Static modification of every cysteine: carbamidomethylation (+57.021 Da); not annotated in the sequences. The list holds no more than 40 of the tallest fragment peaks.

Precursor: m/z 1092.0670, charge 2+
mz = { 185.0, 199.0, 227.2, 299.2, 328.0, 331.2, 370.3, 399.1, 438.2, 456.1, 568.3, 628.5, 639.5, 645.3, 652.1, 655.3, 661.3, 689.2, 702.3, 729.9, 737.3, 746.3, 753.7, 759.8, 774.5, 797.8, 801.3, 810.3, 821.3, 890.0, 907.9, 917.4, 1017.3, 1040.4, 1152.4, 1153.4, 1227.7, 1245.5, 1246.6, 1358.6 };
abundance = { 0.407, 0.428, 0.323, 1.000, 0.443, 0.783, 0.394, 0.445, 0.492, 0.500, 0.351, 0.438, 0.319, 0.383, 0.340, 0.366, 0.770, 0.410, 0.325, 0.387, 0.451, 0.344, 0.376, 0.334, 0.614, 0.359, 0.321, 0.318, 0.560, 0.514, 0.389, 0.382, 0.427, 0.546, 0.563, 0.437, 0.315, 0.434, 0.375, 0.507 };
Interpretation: AINAPETQINDLEISENLAK
Posterior probability: 0.90
Modifications: none
Monoisotopic mass: 2182.1117 Da
Precursor error: +3.5 ppm
Matched intensity: 30%
Backbone bonds with an ion: 8 of 19
From protein: AMP-dependent synthetase and ligase (Tery_3820, Q10Y10)
Protein positions: 496-515
Measured neutral mass: 2182.119 Da
Labelled peaks: b2+ = 185.0; b3+ = 299.2; y3+ = 331.2; b4+ = 370.3; y6+ = 661.3; y7+ = 774.5; y11+ = 1245.5; y11+ iso1 = 1246.6; y12+ = 1358.6

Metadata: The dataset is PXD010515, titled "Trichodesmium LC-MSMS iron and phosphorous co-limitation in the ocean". Organism(s): Trichodesmium erythraeum IMS101. The sample: strain: IMS101. enzyme=trypsin. Acquisition instrument: Orbitrap Fusion. Expect fragment mass errors of up to 0.5 m/z.